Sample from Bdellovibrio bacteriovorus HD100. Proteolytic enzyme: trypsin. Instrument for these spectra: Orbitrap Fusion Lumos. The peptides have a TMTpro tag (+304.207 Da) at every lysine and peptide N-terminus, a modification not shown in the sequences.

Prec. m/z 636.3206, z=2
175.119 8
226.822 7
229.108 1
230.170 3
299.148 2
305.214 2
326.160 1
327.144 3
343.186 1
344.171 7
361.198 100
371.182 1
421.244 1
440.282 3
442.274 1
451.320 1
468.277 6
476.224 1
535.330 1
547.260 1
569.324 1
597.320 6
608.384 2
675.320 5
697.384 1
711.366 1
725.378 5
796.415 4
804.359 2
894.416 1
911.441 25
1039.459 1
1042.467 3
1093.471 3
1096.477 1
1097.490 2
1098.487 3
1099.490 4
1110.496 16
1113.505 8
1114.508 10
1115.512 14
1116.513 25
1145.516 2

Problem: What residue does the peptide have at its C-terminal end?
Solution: Arginine, i.e. R.

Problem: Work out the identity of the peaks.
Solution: {"y1 +R": 175.119, "y2 +W": 361.198, "y3 +D": 476.224, "y4 +A": 547.260, "y5 +Q": 675.320, "y6 +E": 804.359, "b1 +Y": 468.277, "b2 +E": 597.320, "b3 +Q": 725.378, "b4 +A": 796.415, "b5 +D": 911.441, "y2-H2O": 343.186, "y2-NH3": 344.171, "b5-NH3": 894.416, "a1": 440.282, "a2": 569.324, "a3": 697.384, "whole tag": 305.214}

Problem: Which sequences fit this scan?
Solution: YEQADWR (high)

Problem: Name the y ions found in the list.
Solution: y1, y2, y3, y4, y5 and y6.

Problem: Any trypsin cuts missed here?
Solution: Zero.